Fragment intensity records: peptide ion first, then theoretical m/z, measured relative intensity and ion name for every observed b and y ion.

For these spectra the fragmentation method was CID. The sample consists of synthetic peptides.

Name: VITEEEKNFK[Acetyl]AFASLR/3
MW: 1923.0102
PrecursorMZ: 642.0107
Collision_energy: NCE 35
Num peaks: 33
213.160 5 b2
288.203 1 y2
314.207 2 b3
332.692 1 y6++
375.235 12 y3
415.219 1 b7++
417.745 7 y7++
443.250 4 b4
446.272 21 y4
472.240 1 b8++
491.279 6 y8++
545.774 3 b9++
548.301 4 y9++
572.293 5 b5
593.341 32 y5
612.348 6 y10++
630.827 55 b10++
664.378 52 y6
666.346 27 b11++
676.870 14 y11++
701.335 8 b6
739.880 13 b12++
741.391 17 y12++
775.398 12 b13++
805.912 13 y13++
818.914 5 b14++
829.430 2 b7
834.483 7 y7
856.436 100 y14++
912.978 2 y15++
943.473 5 b8
1090.542 3 b9
1331.684 1 b11

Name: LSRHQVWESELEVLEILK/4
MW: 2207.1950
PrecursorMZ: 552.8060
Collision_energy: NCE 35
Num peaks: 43
201.123 1 b2
260.197 4 y2
308.207 5 y5++
357.742 22 y6++
361.209 2 b6++
373.281 6 y3
375.193 1 b9+++
418.207 3 b10+++
422.263 10 y7++
454.248 5 b7++
455.902 18 b11+++
478.805 19 y8++
494.283 4 b4
498.916 42 b12+++
502.324 26 y4
518.770 4 b8++
531.939 33 b13+++
543.326 21 y9++
562.286 4 b9++
569.634 9 b14+++
586.842 2 y10++
612.648 8 b15+++
615.408 42 y5
618.000 8 y15+++
622.342 2 b5
626.807 100 b10++
650.342 17 b16+++
651.364 6 y11++
670.034 3 y16+++
683.349 57 b11++
688.037 13 b17+++
699.044 3 y17+++
714.476 44 y6
721.410 4 b6
744.403 2 y12++
747.870 100 b12++
793.937 8 y13++
797.405 32 b13++
843.519 19 y7
853.947 2 b14++
918.468 10 b15++
956.603 1 y8
975.010 8 b16++

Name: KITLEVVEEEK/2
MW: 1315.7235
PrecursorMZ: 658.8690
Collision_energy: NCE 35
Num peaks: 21
242.186 5 b2
276.155 9 y2
343.234 3 b3
405.198 8 y3
456.318 6 b4
456.774 2 b8++
534.241 14 y4
538.280 2 y9++
585.361 9 b5
594.822 3 y10++
633.309 19 y5
684.429 8 b6
732.377 23 y6
783.497 10 b7
861.420 27 y7
912.540 13 b8
974.504 20 y8
1041.583 25 b9
1075.552 100 y9
1170.625 14 b10
1188.636 46 y10